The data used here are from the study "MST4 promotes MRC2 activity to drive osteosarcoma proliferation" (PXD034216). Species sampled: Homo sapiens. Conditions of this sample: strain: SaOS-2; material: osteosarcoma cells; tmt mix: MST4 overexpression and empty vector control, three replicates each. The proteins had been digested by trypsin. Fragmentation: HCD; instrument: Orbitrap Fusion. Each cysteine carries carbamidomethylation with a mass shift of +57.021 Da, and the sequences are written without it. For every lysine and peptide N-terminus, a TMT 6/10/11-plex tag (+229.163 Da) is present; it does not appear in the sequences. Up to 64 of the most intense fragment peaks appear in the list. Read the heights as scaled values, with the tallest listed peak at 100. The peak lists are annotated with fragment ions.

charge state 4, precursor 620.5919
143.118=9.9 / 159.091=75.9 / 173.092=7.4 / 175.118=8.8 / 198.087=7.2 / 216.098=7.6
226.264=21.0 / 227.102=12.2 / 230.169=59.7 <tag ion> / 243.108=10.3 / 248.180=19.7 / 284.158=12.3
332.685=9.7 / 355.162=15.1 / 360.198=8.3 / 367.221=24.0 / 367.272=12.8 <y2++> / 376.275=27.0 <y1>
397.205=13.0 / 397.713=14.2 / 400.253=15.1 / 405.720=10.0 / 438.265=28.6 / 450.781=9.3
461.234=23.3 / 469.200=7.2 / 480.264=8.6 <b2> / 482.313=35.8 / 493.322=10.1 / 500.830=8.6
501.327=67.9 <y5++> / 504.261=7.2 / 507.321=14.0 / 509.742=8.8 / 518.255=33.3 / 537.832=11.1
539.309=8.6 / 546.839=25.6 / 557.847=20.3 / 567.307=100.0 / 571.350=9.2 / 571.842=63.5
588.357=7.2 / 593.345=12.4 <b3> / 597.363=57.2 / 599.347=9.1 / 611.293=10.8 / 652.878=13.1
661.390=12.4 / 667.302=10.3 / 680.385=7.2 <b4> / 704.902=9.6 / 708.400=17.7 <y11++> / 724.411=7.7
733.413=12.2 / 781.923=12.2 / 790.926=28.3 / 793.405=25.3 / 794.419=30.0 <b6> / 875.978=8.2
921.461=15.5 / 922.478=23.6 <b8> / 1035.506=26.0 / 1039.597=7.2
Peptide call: SYLSGGAGAAGGGGADPGNKK - highly likely, 90%
Mods: only the fixed ones | Chemical formula: C98[13C]12H178N27[15N]3O34 | Theoretical neutral mass: 2478.3435 Da | Mass error: -2.0 ppm | Bonds covered: 9 of 20 | Source protein: Transcriptional repressor protein YY1 (YY1, P25490) | Location: 184-204 | Species: Homo sapiens | Precursor neutral mass: 2478.338 Da